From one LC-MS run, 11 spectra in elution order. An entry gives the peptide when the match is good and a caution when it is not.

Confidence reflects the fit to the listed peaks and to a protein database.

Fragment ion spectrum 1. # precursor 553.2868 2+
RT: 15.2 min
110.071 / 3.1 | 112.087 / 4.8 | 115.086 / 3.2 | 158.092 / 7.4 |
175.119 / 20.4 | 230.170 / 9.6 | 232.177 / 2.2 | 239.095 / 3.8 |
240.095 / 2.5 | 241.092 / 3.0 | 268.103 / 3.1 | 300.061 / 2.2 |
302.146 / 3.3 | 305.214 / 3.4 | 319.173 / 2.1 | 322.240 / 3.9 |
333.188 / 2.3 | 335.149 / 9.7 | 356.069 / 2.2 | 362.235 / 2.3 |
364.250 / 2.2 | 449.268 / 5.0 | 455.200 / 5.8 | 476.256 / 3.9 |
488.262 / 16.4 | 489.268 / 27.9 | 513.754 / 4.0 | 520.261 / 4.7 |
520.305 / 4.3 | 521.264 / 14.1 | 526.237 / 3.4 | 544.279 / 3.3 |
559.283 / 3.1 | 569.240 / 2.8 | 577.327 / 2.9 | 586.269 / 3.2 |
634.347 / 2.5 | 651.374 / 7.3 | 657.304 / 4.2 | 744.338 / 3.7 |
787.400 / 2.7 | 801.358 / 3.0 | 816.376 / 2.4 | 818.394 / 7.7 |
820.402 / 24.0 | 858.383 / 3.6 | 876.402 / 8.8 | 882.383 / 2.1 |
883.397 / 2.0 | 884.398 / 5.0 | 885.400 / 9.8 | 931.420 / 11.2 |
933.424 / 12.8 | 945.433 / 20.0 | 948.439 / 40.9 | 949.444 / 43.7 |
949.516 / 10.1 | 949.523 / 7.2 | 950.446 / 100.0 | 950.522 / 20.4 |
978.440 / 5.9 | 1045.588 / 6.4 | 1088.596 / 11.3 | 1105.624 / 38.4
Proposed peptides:
  (tmtpro)-GSAGGH(ox)GSR | 0.40
Ion assignments: 110.071 is imm. H | 112.087 is imm. R-NH3 | 158.092 is y1-NH3+ | 175.119 is y1+ | 302.146 is y3-NH3+ | 305.214 is whole tag | 319.173 is y3+ | 362.235 is b1+ | 449.268 is b2+ | 455.200 is y4-NH3+ | 520.305 is b3+ | 544.279 is parent-H2O++ | 569.240 is y6-NH3+ | 577.327 is b4+ | 586.269 is y6+ | 634.347 is b5+ | 657.304 is y7+ | 744.338 is y8+ | 787.400 is b6+

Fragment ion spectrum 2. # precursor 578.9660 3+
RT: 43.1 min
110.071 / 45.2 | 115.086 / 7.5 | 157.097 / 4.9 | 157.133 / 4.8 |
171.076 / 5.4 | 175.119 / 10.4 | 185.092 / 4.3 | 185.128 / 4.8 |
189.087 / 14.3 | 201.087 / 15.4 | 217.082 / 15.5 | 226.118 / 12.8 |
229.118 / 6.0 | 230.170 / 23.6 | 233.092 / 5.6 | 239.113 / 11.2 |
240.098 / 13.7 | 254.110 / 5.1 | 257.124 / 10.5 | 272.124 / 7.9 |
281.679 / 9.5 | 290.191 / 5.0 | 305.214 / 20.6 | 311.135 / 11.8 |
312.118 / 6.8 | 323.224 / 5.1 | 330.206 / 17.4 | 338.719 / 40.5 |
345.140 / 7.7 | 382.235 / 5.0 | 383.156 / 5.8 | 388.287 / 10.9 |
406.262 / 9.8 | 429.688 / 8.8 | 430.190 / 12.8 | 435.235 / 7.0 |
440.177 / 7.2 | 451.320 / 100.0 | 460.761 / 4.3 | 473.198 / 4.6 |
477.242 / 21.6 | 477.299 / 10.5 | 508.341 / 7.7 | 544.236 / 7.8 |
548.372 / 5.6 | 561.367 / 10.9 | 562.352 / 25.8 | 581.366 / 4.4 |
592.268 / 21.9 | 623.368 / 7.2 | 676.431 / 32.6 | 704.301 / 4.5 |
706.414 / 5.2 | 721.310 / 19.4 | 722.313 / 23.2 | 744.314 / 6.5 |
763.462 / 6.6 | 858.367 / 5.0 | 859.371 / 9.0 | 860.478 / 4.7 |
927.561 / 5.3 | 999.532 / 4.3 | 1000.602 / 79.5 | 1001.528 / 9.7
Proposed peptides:
  SEQQAEALDSPQK(tmtpro) | 0.99
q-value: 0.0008
Ion assignments: 189.087 is a2+ | 217.082 is b2+ | 272.124 is internal AEA | 281.679 is y2-NH3++ | 290.191 is y2++ | 305.214 is whole tag | 330.206 is y3-NH3++ | 338.719 is y3++ | 345.140 is b3+ | 382.235 is y4++ | 451.320 is y1+ | 473.198 is b4+ | 544.236 is b5+ | 561.367 is y2-H2O+ | 562.352 is y2-NH3+ | 676.431 is y3+ | 744.314 is b7+ | 763.462 is y4+ | 860.478 is y5-H2O+

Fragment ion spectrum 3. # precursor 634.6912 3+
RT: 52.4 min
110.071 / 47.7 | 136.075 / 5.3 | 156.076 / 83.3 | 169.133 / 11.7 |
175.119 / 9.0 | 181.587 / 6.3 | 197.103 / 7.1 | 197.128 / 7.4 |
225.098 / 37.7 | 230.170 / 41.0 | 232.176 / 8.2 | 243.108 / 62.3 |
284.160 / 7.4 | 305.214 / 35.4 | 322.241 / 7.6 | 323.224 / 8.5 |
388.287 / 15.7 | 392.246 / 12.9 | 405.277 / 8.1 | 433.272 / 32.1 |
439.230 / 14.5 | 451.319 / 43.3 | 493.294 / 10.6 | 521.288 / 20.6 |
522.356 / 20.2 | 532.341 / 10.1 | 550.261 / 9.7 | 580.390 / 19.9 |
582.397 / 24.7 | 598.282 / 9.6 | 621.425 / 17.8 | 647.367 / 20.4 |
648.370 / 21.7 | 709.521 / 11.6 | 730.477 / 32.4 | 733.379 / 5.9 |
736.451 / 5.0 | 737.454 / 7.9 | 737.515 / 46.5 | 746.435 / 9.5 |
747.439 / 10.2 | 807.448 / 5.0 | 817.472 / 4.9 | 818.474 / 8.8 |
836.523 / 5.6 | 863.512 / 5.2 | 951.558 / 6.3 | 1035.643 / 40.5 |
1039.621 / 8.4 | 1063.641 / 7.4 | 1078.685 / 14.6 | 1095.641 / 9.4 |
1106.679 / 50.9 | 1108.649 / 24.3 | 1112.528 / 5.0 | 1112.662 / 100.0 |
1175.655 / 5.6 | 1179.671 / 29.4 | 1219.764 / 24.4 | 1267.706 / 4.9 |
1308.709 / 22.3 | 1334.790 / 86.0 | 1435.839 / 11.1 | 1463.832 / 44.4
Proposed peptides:
  (tmtpro)-K(tmtpro)PSNALDEPVSH | 0.99
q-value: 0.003
Ion assignments: 110.071 is imm. H | 156.076 is y1+ | 169.133 is internal PV-CO | 197.128 is internal PV | 225.098 is y2-H2O+ | 243.108 is y2+ | 284.160 is internal PVS | 305.214 is whole tag | 439.230 is y4+ | 550.261 is y5-H2O+ | 598.282 is internal PSNALD | 709.521 is a1+ | 737.515 is b1+ | 1035.643 is b4+ | 1078.685 is a5+ | 1106.679 is b5+ | 1219.764 is b6+ | 1334.790 is b7+ | 1435.839 is a8+ | 1463.832 is b8+

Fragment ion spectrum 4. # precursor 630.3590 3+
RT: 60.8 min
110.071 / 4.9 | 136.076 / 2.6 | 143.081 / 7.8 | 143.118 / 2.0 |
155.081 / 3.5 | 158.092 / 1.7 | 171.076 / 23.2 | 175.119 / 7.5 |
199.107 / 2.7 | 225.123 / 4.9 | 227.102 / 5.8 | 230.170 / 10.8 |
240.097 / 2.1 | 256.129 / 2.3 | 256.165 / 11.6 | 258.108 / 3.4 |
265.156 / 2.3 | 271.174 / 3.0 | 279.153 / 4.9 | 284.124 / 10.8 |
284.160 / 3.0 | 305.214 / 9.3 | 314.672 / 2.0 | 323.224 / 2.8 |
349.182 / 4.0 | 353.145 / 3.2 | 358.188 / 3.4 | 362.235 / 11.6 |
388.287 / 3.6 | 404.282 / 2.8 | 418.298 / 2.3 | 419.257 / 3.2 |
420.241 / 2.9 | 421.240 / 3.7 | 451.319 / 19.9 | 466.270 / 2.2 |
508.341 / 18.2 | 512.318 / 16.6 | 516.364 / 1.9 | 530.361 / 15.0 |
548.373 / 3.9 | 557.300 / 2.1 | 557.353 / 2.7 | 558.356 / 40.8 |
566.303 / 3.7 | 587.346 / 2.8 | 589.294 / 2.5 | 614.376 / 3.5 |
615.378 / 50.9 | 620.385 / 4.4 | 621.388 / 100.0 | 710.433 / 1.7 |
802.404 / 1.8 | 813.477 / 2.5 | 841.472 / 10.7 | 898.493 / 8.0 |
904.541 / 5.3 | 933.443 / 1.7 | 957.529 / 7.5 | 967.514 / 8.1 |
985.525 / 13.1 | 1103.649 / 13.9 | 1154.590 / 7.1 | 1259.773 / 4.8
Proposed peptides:
  (tmtpro)-GPVGPEGSP(ox)GIP(ox)GK(tmtpro) | 0.70
Ion assignments: 143.081 is internal P(ox)G-CO | 155.081 is internal GP | 171.076 is internal P(ox)G | 199.107 is internal PE-CO | 227.102 is internal PE | 240.097 is internal GSP(ox)-H2O | 258.108 is internal GSP(ox) | 284.124 is internal GPE | 284.160 is internal P(ox)GI | 305.214 is whole tag | 362.235 is b1+ | 451.319 is y1+ | 508.341 is y2+ | 530.361 is a3+ | 558.356 is b3+ | 615.378 is b4+ | 621.388 is y3+ | 813.477 is a6+ | 841.472 is b6+ | 898.493 is b7+ | 904.541 is y6+ | 957.529 is a8+ | 967.514 is b8-H2O+ | 985.525 is b8+

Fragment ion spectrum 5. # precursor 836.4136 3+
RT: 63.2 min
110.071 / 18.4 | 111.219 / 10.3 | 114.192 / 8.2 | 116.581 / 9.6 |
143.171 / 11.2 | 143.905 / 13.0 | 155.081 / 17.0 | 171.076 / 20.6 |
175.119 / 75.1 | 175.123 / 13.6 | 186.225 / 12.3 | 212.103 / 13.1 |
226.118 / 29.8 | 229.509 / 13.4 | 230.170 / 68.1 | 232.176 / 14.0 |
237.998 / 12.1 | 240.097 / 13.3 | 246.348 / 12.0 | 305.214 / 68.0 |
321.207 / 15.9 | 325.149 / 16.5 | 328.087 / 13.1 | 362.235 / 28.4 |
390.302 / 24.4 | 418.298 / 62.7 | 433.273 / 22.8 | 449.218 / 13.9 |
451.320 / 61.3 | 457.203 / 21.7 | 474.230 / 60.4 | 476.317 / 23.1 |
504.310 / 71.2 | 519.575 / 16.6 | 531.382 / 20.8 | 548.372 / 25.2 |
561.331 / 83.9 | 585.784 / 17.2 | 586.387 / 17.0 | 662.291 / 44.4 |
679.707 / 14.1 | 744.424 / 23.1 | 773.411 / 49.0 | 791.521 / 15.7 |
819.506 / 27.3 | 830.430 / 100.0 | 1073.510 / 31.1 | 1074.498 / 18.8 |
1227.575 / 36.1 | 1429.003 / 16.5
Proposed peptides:
  (tmtpro)-GAAGPDGPPGAQGPP(ox)GLQGMP(ox)GER | 0.70
Ion assignments: 155.081 is internal GP | 171.076 is internal P(ox)G | 175.119 is y1+ | 226.118 is internal AGP | 305.214 is whole tag | 325.149 is internal GPP(ox)G | 362.235 is b1+ | 433.273 is b2+ | 457.203 is y4-NH3+ | 474.230 is y4+ | 476.317 is a3+ | 504.310 is b3+ | 561.331 is b4+ | 585.784 is y11++ | 662.291 is y6+ | 773.411 is b6+ | 830.430 is b7+ | 1073.510 is y10+ | 1227.575 is y12+

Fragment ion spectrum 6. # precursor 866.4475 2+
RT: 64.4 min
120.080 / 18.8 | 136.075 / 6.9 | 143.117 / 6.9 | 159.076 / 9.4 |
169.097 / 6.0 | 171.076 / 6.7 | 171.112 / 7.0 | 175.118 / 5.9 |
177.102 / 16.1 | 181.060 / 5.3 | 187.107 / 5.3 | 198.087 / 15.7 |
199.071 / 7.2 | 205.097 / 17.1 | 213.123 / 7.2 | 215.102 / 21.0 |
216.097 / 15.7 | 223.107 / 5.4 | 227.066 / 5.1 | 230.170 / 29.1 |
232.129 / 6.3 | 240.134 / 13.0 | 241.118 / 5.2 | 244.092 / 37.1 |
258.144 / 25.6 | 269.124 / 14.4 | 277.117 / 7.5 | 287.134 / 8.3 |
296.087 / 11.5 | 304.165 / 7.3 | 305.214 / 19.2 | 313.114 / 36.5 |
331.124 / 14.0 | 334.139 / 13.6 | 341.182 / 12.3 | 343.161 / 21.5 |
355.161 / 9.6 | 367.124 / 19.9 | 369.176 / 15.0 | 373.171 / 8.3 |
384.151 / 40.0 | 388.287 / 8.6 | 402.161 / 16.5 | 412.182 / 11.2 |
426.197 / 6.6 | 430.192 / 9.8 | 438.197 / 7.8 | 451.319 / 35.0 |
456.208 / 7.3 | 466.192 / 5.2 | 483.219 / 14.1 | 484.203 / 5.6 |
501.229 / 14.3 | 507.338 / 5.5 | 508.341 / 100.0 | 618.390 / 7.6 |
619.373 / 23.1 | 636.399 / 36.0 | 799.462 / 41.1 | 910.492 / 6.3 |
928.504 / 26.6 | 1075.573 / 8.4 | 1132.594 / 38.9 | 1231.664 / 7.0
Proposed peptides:
  VDQSAVGFEYQGK(tmtpro) | 0.99
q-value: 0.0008
Ion assignments: 120.080 is imm. F | 136.075 is imm. Y | 143.117 is internal AV-CO | 159.076 is internal SA | 171.112 is internal AV | 177.102 is internal GF-CO | 187.107 is a2+ | 198.087 is internal QS-H2O | 205.097 is internal GF | 215.102 is b2+ | 216.097 is internal QS | 240.134 is internal SAV-H2O | 244.092 is internal DQ | 258.144 is internal SAV | 269.124 is internal QSA-H2O | 277.117 is internal FE | 287.134 is internal QSA | 304.165 is internal VGF | 305.214 is whole tag | 313.114 is internal DQS-H2O | 331.124 is internal DQS | 334.139 is internal GFE | 343.161 is b3+ | 402.161 is internal DQSA | 412.182 is b4-H2O+ | 430.192 is b4+ | 451.319 is y1+ | 483.219 is b5-H2O+ | 484.203 is b5-NH3+ | 501.229 is b5+ | 508.341 is y2+ | 618.390 is y3-H2O+ | 619.373 is y3-NH3+ | 636.399 is y3+ | 799.462 is y4+ | 910.492 is y5-H2O+ | 928.504 is y5+ | 1075.573 is y6+ | 1132.594 is y7+ | 1231.664 is y8+

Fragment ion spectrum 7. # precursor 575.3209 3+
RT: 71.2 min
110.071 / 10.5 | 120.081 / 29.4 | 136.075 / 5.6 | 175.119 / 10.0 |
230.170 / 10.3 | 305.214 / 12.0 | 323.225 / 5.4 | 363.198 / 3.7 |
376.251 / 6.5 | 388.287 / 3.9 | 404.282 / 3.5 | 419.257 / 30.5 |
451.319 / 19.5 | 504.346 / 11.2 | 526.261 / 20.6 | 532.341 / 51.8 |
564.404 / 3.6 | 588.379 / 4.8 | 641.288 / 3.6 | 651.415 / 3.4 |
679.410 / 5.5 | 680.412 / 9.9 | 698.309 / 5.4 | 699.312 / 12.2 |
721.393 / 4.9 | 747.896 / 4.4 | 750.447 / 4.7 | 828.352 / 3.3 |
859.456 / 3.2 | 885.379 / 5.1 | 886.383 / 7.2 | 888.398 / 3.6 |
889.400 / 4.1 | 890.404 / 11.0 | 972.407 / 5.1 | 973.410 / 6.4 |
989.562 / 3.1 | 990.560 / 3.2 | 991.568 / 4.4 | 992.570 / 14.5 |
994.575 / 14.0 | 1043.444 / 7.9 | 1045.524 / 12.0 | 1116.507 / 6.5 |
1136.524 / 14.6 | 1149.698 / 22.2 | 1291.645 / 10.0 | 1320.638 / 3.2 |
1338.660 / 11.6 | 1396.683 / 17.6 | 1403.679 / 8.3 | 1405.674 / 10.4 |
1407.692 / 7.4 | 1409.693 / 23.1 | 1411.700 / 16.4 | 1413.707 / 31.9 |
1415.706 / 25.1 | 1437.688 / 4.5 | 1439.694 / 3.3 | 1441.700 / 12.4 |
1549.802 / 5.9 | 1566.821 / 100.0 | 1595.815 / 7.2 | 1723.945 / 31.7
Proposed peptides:
  (tmtpro)-ALAAGGYDVEK(tmtpro) with a sodium ion in place of a proton (+21.982 Da); the site is not settled | 0.25
Ion assignments: 136.075 is imm. Y | 305.214 is whole tag | 376.251 is b1+ | 451.319 is y1+ | 1045.524 is b8+ | 1723.945 is parent+

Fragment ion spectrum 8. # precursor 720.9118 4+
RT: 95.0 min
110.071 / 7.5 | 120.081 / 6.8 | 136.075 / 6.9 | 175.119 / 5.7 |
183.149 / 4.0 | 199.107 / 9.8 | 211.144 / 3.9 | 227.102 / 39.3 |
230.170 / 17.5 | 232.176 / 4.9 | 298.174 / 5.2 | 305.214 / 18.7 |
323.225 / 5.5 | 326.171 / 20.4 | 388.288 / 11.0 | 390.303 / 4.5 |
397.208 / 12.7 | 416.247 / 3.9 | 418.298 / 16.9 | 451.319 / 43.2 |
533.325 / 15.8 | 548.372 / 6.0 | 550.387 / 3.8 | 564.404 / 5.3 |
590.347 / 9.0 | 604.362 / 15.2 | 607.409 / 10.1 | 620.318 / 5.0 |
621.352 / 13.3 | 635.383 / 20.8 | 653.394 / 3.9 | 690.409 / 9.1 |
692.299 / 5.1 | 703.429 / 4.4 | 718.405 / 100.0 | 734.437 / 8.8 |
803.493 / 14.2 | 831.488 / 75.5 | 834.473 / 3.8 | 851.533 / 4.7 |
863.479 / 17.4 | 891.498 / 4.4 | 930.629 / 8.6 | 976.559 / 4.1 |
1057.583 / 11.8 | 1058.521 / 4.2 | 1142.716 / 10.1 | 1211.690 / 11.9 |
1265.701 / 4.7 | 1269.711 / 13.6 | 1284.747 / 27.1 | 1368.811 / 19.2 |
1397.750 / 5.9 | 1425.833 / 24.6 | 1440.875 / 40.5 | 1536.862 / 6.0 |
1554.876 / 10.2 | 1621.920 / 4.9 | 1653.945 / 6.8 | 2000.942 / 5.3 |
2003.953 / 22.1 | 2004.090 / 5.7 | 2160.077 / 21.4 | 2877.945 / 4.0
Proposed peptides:
  (tmtpro)-LDANIPEVAVEGPEGK(tmtpro)W(ox)K(tmtpro) | 0.90
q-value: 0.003
Ion assignments: 183.149 is internal IP-CO | 199.107 is internal PE-CO | 211.144 is internal IP | 227.102 is internal PE | 305.214 is whole tag | 326.171 is internal PEV | 390.303 is a1+ | 397.208 is internal PEVA | 418.298 is b1+ | 451.319 is y1+ | 533.325 is b2+ | 604.362 is b3+ | 635.383 is y2-H2O+ | 653.394 is y2+ | 690.409 is a4+ | 718.405 is b4+ | 803.493 is a5+ | 831.488 is b5+ | 1057.583 is b7+ | 1142.716 is y4+ | 1368.811 is y6+ | 1425.833 is y7+ | 1536.862 is y8-H2O+ | 1554.876 is y8+ | 1653.945 is y9+

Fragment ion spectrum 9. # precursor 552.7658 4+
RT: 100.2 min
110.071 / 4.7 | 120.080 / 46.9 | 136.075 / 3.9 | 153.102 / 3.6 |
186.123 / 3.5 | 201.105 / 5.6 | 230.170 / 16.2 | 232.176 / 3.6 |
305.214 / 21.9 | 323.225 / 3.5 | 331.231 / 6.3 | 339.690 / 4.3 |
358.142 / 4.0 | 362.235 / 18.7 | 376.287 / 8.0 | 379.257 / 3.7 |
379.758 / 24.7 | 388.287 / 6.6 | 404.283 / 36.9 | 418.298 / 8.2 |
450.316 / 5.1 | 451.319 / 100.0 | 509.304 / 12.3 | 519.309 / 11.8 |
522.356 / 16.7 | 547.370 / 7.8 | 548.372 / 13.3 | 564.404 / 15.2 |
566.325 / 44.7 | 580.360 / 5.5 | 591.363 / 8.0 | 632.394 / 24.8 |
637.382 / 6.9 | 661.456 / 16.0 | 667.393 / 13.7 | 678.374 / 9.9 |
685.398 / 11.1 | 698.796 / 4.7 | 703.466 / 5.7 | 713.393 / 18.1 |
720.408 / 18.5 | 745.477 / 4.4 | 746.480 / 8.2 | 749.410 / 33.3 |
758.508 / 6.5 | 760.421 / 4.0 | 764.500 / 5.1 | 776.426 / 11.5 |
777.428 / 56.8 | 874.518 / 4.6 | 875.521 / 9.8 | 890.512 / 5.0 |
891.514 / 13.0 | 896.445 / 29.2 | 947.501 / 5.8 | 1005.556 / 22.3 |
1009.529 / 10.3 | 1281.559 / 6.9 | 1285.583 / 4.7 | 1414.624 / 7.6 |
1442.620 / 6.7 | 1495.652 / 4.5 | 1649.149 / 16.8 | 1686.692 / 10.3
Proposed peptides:
  (tmtpro)-GFGFVDFNSEEDAK(tmtpro), carrying a calcium ion in place of two protons (+37.947 Da) at an undetermined site | 0.90
Ion assignments: 120.080 is imm. F | 305.214 is whole tag | 362.235 is b1+ | 451.319 is y1+ | 509.304 is b2+ | 522.356 is y2+ | 566.325 is b3+ | 637.382 is y3+ | 685.398 is a4+ | 698.796 is y9++ | 713.393 is b4+ | 1281.559 is y8+ | 1414.624 is a10+ | 1442.620 is b10+ | 1495.652 is y10+ | 1686.692 is b12+

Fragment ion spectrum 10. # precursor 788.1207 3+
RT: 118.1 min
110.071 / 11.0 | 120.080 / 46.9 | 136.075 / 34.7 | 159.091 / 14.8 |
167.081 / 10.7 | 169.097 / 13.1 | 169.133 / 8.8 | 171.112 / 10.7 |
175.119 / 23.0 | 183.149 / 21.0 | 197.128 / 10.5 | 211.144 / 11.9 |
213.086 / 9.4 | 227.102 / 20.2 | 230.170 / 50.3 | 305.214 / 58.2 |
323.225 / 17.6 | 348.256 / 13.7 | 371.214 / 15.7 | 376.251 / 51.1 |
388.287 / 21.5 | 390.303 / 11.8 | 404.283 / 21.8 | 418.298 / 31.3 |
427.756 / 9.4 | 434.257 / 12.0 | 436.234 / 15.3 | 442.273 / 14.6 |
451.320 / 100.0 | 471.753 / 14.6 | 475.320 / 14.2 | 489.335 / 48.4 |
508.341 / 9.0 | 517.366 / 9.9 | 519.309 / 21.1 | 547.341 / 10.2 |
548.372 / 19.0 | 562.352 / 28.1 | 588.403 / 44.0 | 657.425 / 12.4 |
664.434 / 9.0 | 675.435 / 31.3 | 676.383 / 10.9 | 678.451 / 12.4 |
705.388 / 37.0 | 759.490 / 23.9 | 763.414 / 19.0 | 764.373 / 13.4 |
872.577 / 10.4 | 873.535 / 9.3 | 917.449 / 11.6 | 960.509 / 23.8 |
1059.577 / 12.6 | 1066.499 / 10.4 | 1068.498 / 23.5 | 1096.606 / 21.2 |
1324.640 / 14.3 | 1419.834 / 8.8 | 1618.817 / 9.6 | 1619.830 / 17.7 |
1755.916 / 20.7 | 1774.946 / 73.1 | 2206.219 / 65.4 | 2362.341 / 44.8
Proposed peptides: unknown

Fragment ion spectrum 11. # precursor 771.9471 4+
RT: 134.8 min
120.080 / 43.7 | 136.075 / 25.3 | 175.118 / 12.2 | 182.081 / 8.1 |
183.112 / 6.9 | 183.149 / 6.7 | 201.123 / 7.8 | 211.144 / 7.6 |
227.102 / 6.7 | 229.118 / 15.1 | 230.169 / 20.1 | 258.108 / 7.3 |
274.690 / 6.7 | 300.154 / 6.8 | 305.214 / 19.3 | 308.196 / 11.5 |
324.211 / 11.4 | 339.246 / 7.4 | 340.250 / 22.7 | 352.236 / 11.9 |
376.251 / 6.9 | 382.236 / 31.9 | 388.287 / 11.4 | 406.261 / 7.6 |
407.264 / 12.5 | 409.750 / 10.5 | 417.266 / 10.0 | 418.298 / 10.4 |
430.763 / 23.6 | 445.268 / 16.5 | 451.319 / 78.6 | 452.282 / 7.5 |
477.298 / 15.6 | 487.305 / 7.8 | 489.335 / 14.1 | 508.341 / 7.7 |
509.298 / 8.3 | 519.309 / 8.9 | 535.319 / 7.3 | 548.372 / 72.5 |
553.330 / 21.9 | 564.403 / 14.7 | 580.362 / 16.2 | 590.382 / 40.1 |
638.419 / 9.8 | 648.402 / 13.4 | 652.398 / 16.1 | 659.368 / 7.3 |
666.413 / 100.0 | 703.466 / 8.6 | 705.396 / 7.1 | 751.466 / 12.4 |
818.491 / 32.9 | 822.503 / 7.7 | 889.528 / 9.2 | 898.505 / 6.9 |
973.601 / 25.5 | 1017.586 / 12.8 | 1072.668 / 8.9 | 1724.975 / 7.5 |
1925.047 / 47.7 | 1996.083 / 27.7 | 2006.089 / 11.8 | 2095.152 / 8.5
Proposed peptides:
  (tmtpro)-TALLDAAGVASLLTTAEAVVTEIPK(tmtpro) with a sodium ion in place of a proton (+21.982 Da) (unlocalised) | 0.90
Ion assignments: 258.108 is internal DAA | 274.690 is y2++ | 300.154 is internal LDA | 305.214 is whole tag | 406.261 is b1+ | 451.319 is y1+ | 477.298 is b2+ | 548.372 is y2+ | 590.382 is b3+ | 703.466 is b4+ | 818.491 is b5+ | 889.528 is b6+ | 1017.586 is b8+ | 1925.047 is b17+ | 1996.083 is b18+ | 2095.152 is b19+

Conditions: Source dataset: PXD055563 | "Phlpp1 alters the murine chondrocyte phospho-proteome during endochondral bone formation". Origin (species): Mus musculus. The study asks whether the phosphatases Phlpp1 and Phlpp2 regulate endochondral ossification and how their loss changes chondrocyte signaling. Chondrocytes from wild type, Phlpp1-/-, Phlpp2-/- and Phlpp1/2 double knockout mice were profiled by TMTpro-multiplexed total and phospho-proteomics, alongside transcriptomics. Experimental condition: material: chondrocytes; extract: total protein (unenriched); fraction: 04. enzyme=trypsin. Acquisition was done on Orbitrap Fusion Lumos.